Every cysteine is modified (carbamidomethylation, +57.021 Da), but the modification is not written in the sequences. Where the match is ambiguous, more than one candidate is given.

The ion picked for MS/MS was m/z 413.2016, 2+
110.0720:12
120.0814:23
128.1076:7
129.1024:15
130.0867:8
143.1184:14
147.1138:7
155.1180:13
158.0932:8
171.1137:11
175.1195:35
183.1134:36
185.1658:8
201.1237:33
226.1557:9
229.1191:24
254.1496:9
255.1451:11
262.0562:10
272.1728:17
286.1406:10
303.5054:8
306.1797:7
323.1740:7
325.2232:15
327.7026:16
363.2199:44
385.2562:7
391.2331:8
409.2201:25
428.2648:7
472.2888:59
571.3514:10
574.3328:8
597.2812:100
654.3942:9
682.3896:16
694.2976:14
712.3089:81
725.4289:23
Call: LN(deam)GMSFR
ID confidence: firm, 99%
Alternatives: -
Calculated monoisotopic mass: 824.3851 Da
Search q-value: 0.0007
Source protein: Glyceraldehyde-3-phosphate dehydrogenase (gap, A0ABT6TRD7)
Protein positions: 227-233
Measured neutral mass: 824.389 Da
Stretches of unproven order: S5-F6
Fragment matches:
110.0720:12 unassigned
120.0814:23 imm. F
128.1076:7 unassigned
129.1024:15 unassigned
130.0867:8 unassigned
143.1184:14 unassigned
147.1138:7 unassigned
155.1180:13 unassigned
158.0932:8 y1-NH3
171.1137:11 unassigned
175.1195:35 y1
183.1134:36 unassigned
185.1658:8 unassigned
201.1237:33 a2
226.1557:9 unassigned
229.1191:24 b2
254.1496:9 unassigned
255.1451:11 unassigned
262.0562:10 unassigned
272.1728:17 unassigned
286.1406:10 b3
303.5054:8 unassigned
306.1797:7 unassigned
323.1740:7 unassigned
325.2232:15 unassigned
327.7026:16 unassigned
363.2199:44 unassigned
385.2562:7 unassigned
391.2331:8 unassigned
409.2201:25 y3
428.2648:7 unassigned
472.2888:59 unassigned
571.3514:10 unassigned
574.3328:8 unassigned
597.2812:100 y5
654.3942:9 unassigned
682.3896:16 unassigned
694.2976:14 y6-H2O
712.3089:81 y6
725.4289:23 unassigned

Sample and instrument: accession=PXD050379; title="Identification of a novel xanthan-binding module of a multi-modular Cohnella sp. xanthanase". Organism of origin: Cohnella sp. Culture supernatants in LDS buffer, short NuPAGE run, in-gel trypsin digestion; nanoLC C18 110 min gradient on Q Exactive HF-X, positive DDA HCD; MaxQuant LFQ. Sample details: strain: 56 VKM B-36720; genome: JAZDQE000000000; material: culture supernatant (secretome); extract: in-gel tryptic digest. Digestion protease: trypsin. Fragmentation: HCD.